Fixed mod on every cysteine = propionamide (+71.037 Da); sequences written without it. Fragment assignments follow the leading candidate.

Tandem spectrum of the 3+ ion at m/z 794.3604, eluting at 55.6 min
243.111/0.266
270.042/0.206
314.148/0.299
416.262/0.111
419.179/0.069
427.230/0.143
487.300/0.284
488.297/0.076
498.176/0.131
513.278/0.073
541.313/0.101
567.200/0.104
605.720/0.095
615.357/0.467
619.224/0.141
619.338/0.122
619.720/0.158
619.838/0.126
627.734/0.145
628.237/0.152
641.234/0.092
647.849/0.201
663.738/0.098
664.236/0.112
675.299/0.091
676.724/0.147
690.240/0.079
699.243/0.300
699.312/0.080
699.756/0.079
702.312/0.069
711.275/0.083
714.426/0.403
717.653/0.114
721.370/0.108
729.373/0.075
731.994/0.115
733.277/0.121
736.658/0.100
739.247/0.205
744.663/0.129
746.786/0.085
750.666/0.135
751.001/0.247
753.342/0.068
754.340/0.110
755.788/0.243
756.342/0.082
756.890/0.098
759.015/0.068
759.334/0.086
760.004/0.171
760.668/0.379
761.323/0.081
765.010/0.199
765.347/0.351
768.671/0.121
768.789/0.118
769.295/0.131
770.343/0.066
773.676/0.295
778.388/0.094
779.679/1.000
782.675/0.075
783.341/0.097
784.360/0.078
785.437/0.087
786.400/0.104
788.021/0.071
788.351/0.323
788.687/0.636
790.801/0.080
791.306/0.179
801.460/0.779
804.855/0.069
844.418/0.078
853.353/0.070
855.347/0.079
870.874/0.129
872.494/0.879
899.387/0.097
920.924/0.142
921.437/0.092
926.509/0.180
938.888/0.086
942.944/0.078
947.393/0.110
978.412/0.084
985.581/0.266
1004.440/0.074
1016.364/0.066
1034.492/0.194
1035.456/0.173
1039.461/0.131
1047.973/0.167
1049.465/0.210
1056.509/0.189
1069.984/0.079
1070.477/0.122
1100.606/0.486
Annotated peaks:
y8: 872.494
y7: 801.460
parent-H2O 3+ isotope: 788.687
y10: 1100.606
y5: 615.357
y6: 714.426
parent-H2O 3+: 788.351
b3: 314.148
y4: 487.300
y9: 985.581
b2: 243.111
y12 2+: 647.849
b4: 427.230
y11 2+ isotope: 619.838
y19 2+ isotope: 1070.477
y11 2+: 619.338
y3: 416.262
y14 2+: 786.400
b11 2+: 641.234
y20 3+: 756.342
b14 2+: 790.801
y19 2+: 1069.984
y13 2+: 729.373
Peptide call: NQALNTDNYGHDLASVQALQR + an iron(III) ion in place of three protons (+52.911 Da) (site open)
Estimated confidence: 0.90
Protein match: Spectrin alpha chain, non-erythrocytic 1 (SPTAN1, Q13813); Protein's organism: Homo sapiens

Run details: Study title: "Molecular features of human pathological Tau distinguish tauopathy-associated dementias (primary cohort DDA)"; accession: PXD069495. Sample origin: Homo sapiens. Cortex homogenised, sarkosyl-insoluble fraction isolated by ultracentrifugation, FASP trypsin digestion with acrylamide alkylation, C18 desalting; nanoElute C18 90 min gradient on timsTOF Pro in DDA-PASEF mode. Recorded for this sample: material: cerebral cortex; clinical group: Alzheimer disease; extract: sarkosyl-insoluble fraction. The digest was prepared with trypsin. Analysis was carried out on timsTOF Pro.